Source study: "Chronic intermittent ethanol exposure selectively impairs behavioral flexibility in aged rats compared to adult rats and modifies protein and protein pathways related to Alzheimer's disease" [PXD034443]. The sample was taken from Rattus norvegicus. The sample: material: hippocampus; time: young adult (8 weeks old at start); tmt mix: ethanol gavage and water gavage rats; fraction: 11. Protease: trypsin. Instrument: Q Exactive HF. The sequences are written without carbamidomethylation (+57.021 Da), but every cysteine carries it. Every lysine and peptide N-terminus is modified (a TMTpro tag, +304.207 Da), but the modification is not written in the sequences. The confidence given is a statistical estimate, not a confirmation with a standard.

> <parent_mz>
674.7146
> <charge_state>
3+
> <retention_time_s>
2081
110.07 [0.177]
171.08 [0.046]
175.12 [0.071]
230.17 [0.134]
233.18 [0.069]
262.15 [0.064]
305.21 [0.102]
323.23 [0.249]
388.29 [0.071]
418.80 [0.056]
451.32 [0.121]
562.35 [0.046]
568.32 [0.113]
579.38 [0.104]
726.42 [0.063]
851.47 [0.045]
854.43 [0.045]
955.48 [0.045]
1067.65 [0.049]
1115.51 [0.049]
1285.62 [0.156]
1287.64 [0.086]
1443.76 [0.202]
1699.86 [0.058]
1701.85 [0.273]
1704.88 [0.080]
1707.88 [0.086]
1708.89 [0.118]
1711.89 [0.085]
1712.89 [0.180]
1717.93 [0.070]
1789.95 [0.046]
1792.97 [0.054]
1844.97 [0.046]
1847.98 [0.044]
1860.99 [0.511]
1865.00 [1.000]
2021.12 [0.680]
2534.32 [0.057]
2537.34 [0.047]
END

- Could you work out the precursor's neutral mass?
  Using (m/z − 1.00728) × 3, the mass is 2021.122 Da.

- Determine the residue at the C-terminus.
  K, that is, lysine.

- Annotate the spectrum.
  451.32 (y1 +K) | 579.38 (y2 +Q) | 854.43 (y4 +CD) | 955.48 (y5 +T) | 1115.51 (y6 +C) | 1285.62 (y8 +VA) | 418.80 (b2^2+ +KV) | 1067.65 (b4 +AC) | 1443.76 (b7 +TCD) | 562.35 (y2-NH3) | 305.21 (whole tag)

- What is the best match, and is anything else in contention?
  {"KVACTCDQK": 0.99}

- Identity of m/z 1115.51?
  The peak at m/z 1115.51 is assigned to y6, which represents the last 6 residues (CTCDQK), charge 1+.

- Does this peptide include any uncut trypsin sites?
  Missed cleavage count: 1; located after K1.

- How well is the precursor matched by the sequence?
  Using the theoretical m/z of 674.7146, one obtains an error of 0.0 ppm.